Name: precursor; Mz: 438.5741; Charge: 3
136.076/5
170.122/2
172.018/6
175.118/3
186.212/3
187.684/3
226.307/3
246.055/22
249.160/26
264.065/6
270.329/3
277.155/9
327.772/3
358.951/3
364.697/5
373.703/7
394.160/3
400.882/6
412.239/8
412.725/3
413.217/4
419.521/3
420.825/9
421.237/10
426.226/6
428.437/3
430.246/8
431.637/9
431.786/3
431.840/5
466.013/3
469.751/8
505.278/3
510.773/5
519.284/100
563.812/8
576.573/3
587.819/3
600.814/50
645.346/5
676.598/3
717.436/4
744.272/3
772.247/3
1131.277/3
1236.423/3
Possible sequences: {"IYVDRQLHNR": "secure, 99%"}
Mods: none
Calculated mass: 1312.7000 Da
Precursor mass error: +0.3 ppm
Matched intensity: 57%
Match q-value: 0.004
Peak identities: imm Y 136.076, y1 175.118, a2 249.160, b2 277.155, y9^3+ 400.882, y6^2+ 412.239, y3 426.226, y7^2+ 469.751, y8-NH3^2+ 510.773, y8^2+ 519.284, y9^2+ 600.814

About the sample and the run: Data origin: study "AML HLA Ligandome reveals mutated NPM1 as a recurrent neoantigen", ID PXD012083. The sample was obtained from Homo sapiens. Sample conditions: material: peripheral blood mononuclear cells; clinical group: acute myeloid leukemia; extract: HLA-bound peptides (immunoprecipitation). The peptides were measured without protease digestion. Precursors were fragmented using CID.